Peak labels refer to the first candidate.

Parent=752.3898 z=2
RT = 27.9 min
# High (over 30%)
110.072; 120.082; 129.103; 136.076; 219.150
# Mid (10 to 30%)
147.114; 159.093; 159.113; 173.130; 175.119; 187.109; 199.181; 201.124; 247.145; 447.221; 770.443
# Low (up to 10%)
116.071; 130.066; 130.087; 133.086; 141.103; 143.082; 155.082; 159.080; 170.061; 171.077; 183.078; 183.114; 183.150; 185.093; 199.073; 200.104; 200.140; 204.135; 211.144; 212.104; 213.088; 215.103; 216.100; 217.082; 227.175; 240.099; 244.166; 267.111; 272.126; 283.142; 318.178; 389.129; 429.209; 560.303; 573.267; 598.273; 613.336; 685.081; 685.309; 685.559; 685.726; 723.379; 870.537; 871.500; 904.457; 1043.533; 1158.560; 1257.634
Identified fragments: imm(F) = 120.08 | a2 = 219.15 | y1-H2O = 129.10 | b2 = 247.15 | y7 = 770.44 | LI-CO internal = 199.18 | y1 = 147.11 | y2-NH3 = 187.11 | y4 = 447.22 | y3 = 318.18 | y1-NH3 = 130.09 | y10 = 1043.53 | y11 = 1158.56 | PL-CO internal = 183.15 | PL internal = 211.14 | y8 = 871.50 | y2 = 204.14 | LI internal = 227.18 | y12 = 1257.63 | DT-H2O internal = 199.07 | y5 = 560.30 | DT internal = 217.08 | VD internal = 215.10 | VDG internal = 272.13 | y4-H2O = 429.21 | DGDT internal = 389.13
Leading candidate: FVVDGDTPLIENGK
Match confidence: 99%
Runners-up: none in contention
Mods: none
Molecular formula: C67H106N16O23
Mass error: +2.2 ppm
Matched intensity: 56%
Taxon: Homo sapiens
Observed mass: 1502.765 Da
Residues whose order the peaks leave open: F1-V2, G5-D6, P8-L9

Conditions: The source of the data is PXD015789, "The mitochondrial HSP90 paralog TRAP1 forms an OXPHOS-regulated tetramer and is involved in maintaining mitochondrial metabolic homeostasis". The origin of the sample is Homo sapiens. The sample: strain: HEK293T; material: mitochondrial lysate pull-down; treatment: bait: TRAP1 E115A/R402A (low ATPase). Protease for the digest: trypsin. Instrument = Q Exactive; fragmentation = HCD.